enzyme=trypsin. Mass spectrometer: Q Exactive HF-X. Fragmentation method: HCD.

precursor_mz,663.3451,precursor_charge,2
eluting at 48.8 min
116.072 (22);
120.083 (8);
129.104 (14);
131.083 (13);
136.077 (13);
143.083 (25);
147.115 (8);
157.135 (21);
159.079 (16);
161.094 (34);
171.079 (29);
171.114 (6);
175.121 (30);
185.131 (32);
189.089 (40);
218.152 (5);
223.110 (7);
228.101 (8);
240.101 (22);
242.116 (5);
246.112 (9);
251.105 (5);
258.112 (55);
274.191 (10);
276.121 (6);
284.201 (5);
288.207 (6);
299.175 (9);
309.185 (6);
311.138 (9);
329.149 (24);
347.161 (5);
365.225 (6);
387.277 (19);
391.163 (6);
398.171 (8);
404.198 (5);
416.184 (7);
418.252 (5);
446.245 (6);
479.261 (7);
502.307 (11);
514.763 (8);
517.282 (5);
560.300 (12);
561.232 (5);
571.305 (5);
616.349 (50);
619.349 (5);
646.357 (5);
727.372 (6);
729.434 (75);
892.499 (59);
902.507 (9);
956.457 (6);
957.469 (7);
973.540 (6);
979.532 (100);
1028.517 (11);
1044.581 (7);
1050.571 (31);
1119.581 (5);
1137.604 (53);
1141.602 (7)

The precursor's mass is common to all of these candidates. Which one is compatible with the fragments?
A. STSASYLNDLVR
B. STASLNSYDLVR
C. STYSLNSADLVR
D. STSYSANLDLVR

Selected: A, STSASYLNDLVR.

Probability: 0.99
Peak annotations: 175.121 y1, 274.191 y2, 387.277 y3, 502.307 y4, 616.349 y5, 729.434 y6, 365.225 y6++, 892.499 y7, 979.532 y8, 1050.571 y9, 1137.604 y10, 189.089 b2, 276.121 b3, 347.161 b4, 560.300 y10-H2O++, 171.079 b2-H2O, 258.112 b3-H2O, 329.149 b4-H2O, 416.184 b5-H2O, 161.094 a2, 131.083 internal-SA-CO, 159.079 internal-SA, 223.110 internal-SY-CO, 228.101 internal-SAS-H2O, 246.112 internal-SAS, 251.105 internal-SY, 136.077 imm(Y)